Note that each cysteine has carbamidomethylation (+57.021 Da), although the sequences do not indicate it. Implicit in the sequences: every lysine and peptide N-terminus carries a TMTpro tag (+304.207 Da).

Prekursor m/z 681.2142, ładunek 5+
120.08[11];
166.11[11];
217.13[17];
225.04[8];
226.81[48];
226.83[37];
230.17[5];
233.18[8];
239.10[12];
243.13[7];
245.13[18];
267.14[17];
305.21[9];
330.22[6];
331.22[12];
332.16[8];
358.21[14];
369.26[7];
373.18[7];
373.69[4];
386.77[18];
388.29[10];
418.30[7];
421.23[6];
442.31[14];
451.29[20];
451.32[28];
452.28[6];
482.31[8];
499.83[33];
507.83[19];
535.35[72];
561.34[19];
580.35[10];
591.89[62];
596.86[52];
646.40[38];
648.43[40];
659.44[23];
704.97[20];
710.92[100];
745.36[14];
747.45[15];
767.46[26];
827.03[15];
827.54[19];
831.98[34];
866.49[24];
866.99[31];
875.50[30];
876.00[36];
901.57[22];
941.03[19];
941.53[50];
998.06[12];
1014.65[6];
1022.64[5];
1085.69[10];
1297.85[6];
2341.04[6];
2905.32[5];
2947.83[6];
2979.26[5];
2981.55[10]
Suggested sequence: KPETGAVELESPFILLADKK (prob. 0.99)
PTMs: only the fixed ones
Elemental formula: C132[13C]28H265N27[15N]8O43
Matched intensity: 62%
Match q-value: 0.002
Neutral mass: 3401.035 Da
Peptide ends: one end was not made by the enzyme
Residues whose order the peaks leave open: P2-E3, T4-G5, P12-F13
Ions assigned: 710.92 = b8++, 535.35 = y4++, 591.89 = y5++, 596.86 = b6++, 648.43 = y6++, 646.40 = b7++, 876.00 = b11++ isotope, 831.98 = b10++, 499.83 = y3++, 866.99 = b11-NH3++, 875.50 = b11++, 451.32 = y1, 767.46 = b9++, 866.49 = b11-H2O++, 704.97 = y7++, 827.54 = y9++ isotope, 561.34 = b5++, 245.13 = int PF, 217.13 = int PF-CO, 827.03 = y9++, 358.21 = int PFI, 442.31 = y2++, 120.08 = immonium F, 305.21 = cleaved tag, 332.16 = int SPF, 482.31 = b3++, 369.26 = b1++, 243.13 = int EL

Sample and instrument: Peptides were produced with trypsin as the protease. MS/MS acquired on Orbitrap Fusion Lumos.